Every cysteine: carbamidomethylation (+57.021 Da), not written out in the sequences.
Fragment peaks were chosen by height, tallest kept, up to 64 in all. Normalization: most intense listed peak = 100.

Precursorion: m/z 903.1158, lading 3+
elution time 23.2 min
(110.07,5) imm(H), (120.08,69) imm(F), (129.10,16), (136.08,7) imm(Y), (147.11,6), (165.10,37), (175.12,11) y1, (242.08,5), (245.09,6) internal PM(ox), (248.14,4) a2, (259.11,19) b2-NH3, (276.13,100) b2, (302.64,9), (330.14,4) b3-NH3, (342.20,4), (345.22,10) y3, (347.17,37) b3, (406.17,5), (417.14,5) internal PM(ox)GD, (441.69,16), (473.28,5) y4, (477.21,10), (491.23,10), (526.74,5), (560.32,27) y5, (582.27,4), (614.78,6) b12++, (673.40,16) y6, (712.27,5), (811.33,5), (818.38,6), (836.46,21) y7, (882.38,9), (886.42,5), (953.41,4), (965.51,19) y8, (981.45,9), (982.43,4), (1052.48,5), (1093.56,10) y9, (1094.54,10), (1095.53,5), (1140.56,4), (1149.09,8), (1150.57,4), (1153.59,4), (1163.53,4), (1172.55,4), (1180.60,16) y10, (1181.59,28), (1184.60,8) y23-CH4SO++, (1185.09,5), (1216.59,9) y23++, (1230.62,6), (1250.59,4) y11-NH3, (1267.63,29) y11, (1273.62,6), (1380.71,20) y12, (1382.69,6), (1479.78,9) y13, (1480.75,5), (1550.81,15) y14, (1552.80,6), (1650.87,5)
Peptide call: FQAPM(ox)GDGTHVAVLSSQEYISQGLR
P(correct): 98%
Modified residues: oxidation on M5
Elemental formula: C117H183N33O39S
Cleavages seen: 15 of 24
Measured neutral mass: 2706.326 Da

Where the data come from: Source species: Brachypodium distachyon. Digestion of the proteins employed trypsin. Tandem mass spectra were obtained on Q Exactive HF by means of HCD fragmentation.